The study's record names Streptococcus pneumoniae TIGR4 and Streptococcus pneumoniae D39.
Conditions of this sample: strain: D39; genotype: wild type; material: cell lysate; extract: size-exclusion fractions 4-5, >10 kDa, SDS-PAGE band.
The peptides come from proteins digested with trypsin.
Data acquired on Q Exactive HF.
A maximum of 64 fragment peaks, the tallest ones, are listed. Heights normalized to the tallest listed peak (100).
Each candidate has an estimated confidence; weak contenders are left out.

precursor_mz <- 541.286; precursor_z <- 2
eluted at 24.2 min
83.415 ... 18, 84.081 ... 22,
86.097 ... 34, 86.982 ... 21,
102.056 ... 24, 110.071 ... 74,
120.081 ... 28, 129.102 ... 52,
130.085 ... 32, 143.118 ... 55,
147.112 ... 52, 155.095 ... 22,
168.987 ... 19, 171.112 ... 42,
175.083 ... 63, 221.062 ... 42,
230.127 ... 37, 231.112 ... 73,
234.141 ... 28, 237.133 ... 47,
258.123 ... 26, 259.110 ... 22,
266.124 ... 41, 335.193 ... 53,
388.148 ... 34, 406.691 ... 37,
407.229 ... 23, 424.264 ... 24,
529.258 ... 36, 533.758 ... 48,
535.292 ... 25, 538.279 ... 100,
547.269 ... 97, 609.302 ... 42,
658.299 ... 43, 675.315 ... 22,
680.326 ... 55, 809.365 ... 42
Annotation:
| m/z | ion |
|---|---|
| 84.081 | imm(K-NH3) |
| 86.097 | imm(L/I) |
| 110.071 | imm(H) |
| 129.102 | y1-H2O |
| 130.085 | y1-NH3 |
| 143.118 | a2 |
| 147.112 | y1 |
| 171.112 | b2 |
| 234.141 | y2 |
| 335.193 | y3 |
| 406.691 | y7++ |
| 529.258 | y5-H2O |
| 535.292 | b5 |
| 547.269 | y5 |
| 658.299 | y6-NH3 |
| 675.315 | y6 |
Ranking:
* GLVHQPDTSK, high
Molecular formula: C46H76N14O16; Calculated mass: 1080.5564 Da; Matched intensity: 45%; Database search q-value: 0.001; From protein: Phospho-2-dehydro-3-deoxyheptonate aldolase (SPD_1510, A0A0H2ZNQ6); Location: 100-109; Measured neutral mass: 1080.557 Da; Residues the ladder does not order: G1-L2, P6-D7